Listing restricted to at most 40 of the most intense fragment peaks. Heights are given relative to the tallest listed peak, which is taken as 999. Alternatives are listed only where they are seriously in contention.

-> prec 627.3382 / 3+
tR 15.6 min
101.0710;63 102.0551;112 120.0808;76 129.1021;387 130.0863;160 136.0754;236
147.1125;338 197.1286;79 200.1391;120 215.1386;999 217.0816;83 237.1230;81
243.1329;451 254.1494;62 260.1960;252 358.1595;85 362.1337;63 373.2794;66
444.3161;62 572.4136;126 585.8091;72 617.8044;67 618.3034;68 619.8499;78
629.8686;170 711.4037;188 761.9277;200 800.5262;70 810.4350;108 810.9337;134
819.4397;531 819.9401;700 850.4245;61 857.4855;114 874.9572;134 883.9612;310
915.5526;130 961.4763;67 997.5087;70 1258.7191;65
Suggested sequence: LEDTYTNKDLDKALLK [0.99]
Modifications: none
Chemical formula: C83H138N20O29
Intensity explained: 86%
Source protein: Hydroxymethylglutaryl-CoA synthase, mitochondrial (HMGCS2, P54868)
Position in protein: 343-358
Identified fragments: a2 at 215.1386; y14^2 M+1 at 819.9401; y14^2 at 819.4397; b2 at 243.1329; y1-18 at 129.1021; y1 at 147.1125; y15^2 at 883.9612; y2 at 260.1960; imm(Y) at 136.0754; y13^2 at 761.9277; y12^2 at 711.4037; y11^2 at 629.8686; y1-17 at 130.0863; y14-17^2 at 810.9337; y15-18^2 at 874.9572; y8 at 915.5526; y5 at 572.4136; int. KA at 200.1391; imm(E) at 102.0551; y14-18^2 at 810.4350; b3 at 358.1595; int. DT at 217.0816; y7 at 800.5262; y3 at 373.2794; y11 at 1258.7191; y4 at 444.3161

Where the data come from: The sample originates from Homo sapiens. The protein sample was treated with trypsin for digestion. Fragment ions were generated by HCD.